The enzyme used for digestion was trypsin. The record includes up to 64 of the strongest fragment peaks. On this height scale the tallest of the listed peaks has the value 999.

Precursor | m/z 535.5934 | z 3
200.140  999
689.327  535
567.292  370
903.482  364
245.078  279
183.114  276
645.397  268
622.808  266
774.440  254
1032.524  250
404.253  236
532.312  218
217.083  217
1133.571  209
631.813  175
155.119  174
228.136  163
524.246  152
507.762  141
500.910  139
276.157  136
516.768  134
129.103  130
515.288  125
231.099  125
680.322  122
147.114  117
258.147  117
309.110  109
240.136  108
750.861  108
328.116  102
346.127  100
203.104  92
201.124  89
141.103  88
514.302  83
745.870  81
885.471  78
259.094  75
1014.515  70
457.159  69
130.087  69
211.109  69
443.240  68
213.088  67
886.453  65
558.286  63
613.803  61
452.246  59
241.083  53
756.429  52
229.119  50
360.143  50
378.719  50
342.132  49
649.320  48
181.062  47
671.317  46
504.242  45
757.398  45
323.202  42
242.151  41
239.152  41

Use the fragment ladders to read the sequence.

Precursor m/z = 535.5934, charge = 3+, neutral mass = 1603.758 Da.

The y ladder begins at 19.018 (water plus a proton) and is read from the C-terminus:
y1 147.114: +128.096 = K
y2 276.157: +129.043 = E
y3 404.253: +128.096 = K
y4 532.312: +128.059 = Q
y5 645.397: +113.085 = L/I
y6 774.440: +129.043 = E
y7 903.482: +129.042 = E
y8 1032.524: +129.042 = E
y9 1133.571: +101.047 = T
Going from the last y ion to the whole peptide (MH+): 471.19 = a gap, left open

Putting the steps together: [471.19 Da]TEEELQKEK. This is not a full sequence. Any L could be I.

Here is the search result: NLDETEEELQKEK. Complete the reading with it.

471.19: NLDE, 471.197 by calculation
The peptide's calculated mass is 1603.758 Da.

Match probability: 99%
Interpreted peaks:
129.103: y1-H2O
130.087: y1-NH3
147.114: y1
200.140: a2
201.124: internal LD-CO
203.104: internal ET-CO
211.109: b2-NH3
213.088: internal ET-H2O
217.083: internal DE-CO
228.136: b2
229.119: internal LD
231.099: internal ET
241.083: internal EE-H2O
242.151: internal LQ
245.078: internal DE
258.147: y2-H2O
259.094: internal EE
276.157: y2
323.202: y5^2
328.116: internal DET-H2O
342.132: internal ETE-H2O
346.127: internal DET
360.143: internal ETE
378.719: y6-H2O^2
404.253: y3
443.240: y7-H2O^2
452.246: y7^2
507.762: y8-H2O^2
514.302: y4-H2O
515.288: y4-NH3
516.768: y8^2
532.312: y4
558.286: y9-H2O^2
567.292: y9^2
622.808: y10-H2O^2
631.813: y10^2
645.397: y5
680.322: y11-H2O^2
689.327: y11^2
745.870: y12^2
756.429: y6-H2O
774.440: y6
885.471: y7-H2O
886.453: y7-NH3
903.482: y7
1014.515: y8-H2O
1032.524: y8
1133.571: y9